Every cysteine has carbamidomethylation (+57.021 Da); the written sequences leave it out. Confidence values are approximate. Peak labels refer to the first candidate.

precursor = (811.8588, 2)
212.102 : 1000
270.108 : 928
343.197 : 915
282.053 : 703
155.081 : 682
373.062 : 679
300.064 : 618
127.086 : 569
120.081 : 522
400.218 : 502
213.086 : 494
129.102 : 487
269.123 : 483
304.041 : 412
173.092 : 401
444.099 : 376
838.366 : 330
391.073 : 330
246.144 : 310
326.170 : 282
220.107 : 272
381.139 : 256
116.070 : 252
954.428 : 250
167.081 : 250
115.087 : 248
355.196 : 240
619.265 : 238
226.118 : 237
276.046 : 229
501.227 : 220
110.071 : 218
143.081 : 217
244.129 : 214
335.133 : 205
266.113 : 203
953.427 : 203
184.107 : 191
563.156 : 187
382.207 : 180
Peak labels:
| m/z | ion |
|---|---|
| 246.144 | y2 +NL |
| 343.197 | y3 +P |
| 400.218 | y4 +G |
| 143.081 | b2 +AA |
| 501.227 | b5 +DKD |
| 326.170 | y3-NH3 |
| 382.207 | y4-H2O |
| 115.087 | a2 |
| 269.123 | GPN internal |
| 120.081 | F immonium |
Ranked matches: {"AADKDNCFATEGPNL": 0.85, "anything else": 0.15}
Modifications: only the fixed ones | Formula: C67H103N19O26S | Calculated monoisotopic mass: 1621.7042 Da | Intensity explained: 25% | Cleavages seen: 5 of 14 | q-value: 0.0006 | Specificity: one end was not made by the enzyme | Order not fixed by the main ion series: D3-D5, N6-E11, N14-L15

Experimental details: Derived from Rattus norvegicus. Recorded for this sample: method: nanoLC-MS/MS, data-dependent acquisition, label-free. Enzyme used for proteolysis: trypsin.